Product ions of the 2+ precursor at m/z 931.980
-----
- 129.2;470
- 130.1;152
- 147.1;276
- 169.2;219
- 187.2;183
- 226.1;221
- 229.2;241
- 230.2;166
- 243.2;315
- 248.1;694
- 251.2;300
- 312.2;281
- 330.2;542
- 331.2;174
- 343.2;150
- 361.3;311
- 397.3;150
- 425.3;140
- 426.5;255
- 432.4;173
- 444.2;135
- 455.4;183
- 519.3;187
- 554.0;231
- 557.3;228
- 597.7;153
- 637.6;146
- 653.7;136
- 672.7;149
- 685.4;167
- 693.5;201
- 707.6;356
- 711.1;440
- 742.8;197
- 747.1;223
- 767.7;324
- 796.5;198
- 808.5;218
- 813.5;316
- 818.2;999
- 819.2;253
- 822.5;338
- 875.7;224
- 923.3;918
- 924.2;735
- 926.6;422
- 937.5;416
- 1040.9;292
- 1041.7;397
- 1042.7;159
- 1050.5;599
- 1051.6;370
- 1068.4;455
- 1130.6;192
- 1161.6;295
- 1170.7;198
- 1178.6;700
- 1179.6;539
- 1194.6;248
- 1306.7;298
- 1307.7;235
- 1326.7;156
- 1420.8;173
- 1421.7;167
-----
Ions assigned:
- y1+ +K, 147.1
- y2+ +T, 248.1
- y3+ +I, 361.3
- y4+ +A, 432.4
- y5+ +S, 519.3
- y7+ +CA, 693.5
- y8+ +E, 822.5
- y9+ +D, 937.5
- y10+ +L, 1050.5
- y11+ +Q, 1178.6
- y12+ +K, 1306.7
- y13+ +N, 1420.8
- y13++, 711.1
- y14++ +I, 767.7
- y15++ +T, 818.2
- y16++ +D, 875.7
- b2+ +LD, 229.2
- b3+ +T, 330.2
- b5+ +IN, 557.3
- b6+ +K, 685.4
- b7+ +Q, 813.5
- b8+ +L, 926.6
- b9+ +D, 1041.7
- b10+ +E, 1170.7
- b11++ +C, 637.6
- b15++, 808.5
- y1-H2O+, 129.2
- y3-H2O+, 343.2
- y11-NH3+, 1161.6
- b3-H2O+, 312.2
- b4-H2O+, 425.3
- b7-NH3+, 796.5
- b12-H2O+, 1326.7
- prec-H2O++, 923.3
- b9+ isotope, 1042.7
- y10+ isotope, 1051.6
- y11+ isotope, 1179.6
- y12+ isotope, 1307.7
- y13+ isotope, 1421.7
Best candidate: LDTINKQLDECASAITK [confident]
Formula: C78H135N21O29S; Theoretical neutral mass: 1861.9455 Da; Matched intensity: 69%; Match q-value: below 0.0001; Protein match: Structural maintenance of chromosomes protein 4 (Smc4, Q8CG47); Organism: Mus musculus; Measured neutral mass: 1861.945 Da; Order not shown by the fragments: none

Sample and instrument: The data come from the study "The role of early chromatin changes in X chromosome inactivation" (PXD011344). In terms of species, the sample is from Mus musculus. The sample: strain: TX1072 female embryonic stem cell line or derived clone; material: embryonic stem cell nuclear extract; extract: anti-FLAG immunoprecipitation, on-bead digest. The digest was prepared with trypsin. Spectra from Orbitrap Fusion, fragmentation method HCD. Fragments were measured at unit resolution, so match them within 0.5 m/z.